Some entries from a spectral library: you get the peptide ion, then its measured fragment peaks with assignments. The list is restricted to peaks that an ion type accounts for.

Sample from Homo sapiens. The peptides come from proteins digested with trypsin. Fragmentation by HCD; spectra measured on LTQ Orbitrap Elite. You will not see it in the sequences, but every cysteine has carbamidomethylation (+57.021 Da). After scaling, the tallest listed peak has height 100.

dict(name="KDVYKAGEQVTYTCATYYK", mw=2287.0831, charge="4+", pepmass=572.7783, ions=[(129.102,36,"y1-H2O"),(130.086,7,"y1-NH3"),(133.043,28,"imm(C(cam))"),(136.075,100,"imm(Y)"),(147.113,17,"y1"),(237.123,14,"y3++"),(244.129,7,"b2"),(265.117,9,"int TY"),(292.166,5,"y2-H2O"),(310.176,26,"y2"),(333.121,6,"int TCA"),(343.196,7,"b3"),(407.211,6,"b11+++"),(473.240,17,"y3"),(506.262,9,"b4"),(510.262,13,"b9++"),(559.795,11,"b10++"),(601.315,19,"b11-H2O++"),(610.319,17,"b11++"),(627.314,6,"y5-H2O"),(634.351,5,"b5"),(645.323,31,"y5"),(691.850,6,"b12++"),(733.370,5,"b13-H2O++"),(805.353,29,"y6"),(906.400,13,"y7"),(1019.517,5,"b9")])
Confidence: 99%

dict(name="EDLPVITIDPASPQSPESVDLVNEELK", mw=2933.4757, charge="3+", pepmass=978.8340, ions=[(169.133,32,"int PV-CO"),(197.128,29,"int PV"),(213.086,18,"int DP"),(226.118,38,"int PQ"),(245.077,26,"b2"),(260.196,22,"y2"),(284.122,18,"int DPA"),(310.212,22,"int LPV"),(313.149,46,"int SPQ"),(371.155,24,"int DPAS"),(554.284,63,"b5"),(632.321,54,"y5"),(639.370,42,"a6"),(667.367,34,"b6"),(686.347,26,"y12++"),(731.388,27,"y6"),(750.393,25,"b7-H2O"),(842.415,42,"y15++"),(844.473,25,"y7"),(959.501,44,"y8"),(1145.606,28,"y10"),(1274.643,25,"y11"),(1371.709,100,"y12"),(1458.725,29,"y13"),(1459.750,18,"b14-NH3"),(1683.835,37,"y15")])
Confidence: 99%